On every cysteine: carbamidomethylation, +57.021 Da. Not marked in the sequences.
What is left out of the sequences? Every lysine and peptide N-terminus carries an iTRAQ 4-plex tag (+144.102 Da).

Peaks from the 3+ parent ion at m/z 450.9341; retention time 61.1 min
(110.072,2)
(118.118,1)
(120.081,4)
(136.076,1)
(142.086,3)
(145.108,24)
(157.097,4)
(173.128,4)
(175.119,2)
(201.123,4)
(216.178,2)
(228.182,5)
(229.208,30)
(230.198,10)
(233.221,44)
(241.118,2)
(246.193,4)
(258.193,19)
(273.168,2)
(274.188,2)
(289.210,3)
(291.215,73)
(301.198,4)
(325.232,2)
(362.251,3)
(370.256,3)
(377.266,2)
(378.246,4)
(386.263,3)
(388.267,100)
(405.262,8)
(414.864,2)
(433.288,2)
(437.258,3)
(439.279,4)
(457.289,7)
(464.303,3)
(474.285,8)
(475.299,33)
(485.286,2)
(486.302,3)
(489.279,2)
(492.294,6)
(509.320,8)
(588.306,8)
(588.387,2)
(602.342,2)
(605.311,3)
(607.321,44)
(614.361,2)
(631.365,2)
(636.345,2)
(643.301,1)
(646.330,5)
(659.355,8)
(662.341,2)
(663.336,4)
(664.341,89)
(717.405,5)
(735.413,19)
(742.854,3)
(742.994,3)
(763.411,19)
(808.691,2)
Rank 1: LFSDGVISPK
Reliability: 99%
Molecular formula: C57[13C]6H103N13[15N]2O17; Monoisotopic mass: 1349.7798 Da; Explained intensity: 72%; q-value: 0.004; Neutral mass: 1349.780 Da
Annotated peaks: 120.081 [immonium F]; 145.108 [tag ion]; 157.097 [int. GV]; 173.128 [int. IS-CO]; 201.123 [int. IS]; 230.198 [a1]; 258.193 [b1]; 274.188 [y1-NH3]; 291.215 [y1]; 370.256 [y2-H2O]; 377.266 [a2]; 388.267 [y2]; 405.262 [b2]; 457.289 [y3-H2O]; 464.303 [a3]; 474.285 [b3-H2O]; 475.299 [y3]; 492.294 [b3]; 588.387 [y4]; 607.321 [b4]; 636.345 [a5]; 646.330 [b5-H2O]; 664.341 [b5]; 735.413 [a6]; 763.411 [b6]

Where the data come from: The sample was prepared from Neisseria gonorrhoeae. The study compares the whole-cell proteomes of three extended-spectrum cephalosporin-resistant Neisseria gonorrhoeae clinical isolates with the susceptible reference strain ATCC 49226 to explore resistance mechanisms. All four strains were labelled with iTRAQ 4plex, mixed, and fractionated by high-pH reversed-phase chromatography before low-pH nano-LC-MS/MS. Sample details: material: cells; medium: GC agar; time: 20 h growth; extract: whole-cell lysate, tryptic peptides; itraq channels: reference strain ATCC 49226 (114) and three cephalosporin-resistant clinical isolates (115, 116, 117). Protein cleavage by trypsin. MS instrument: Q Exactive.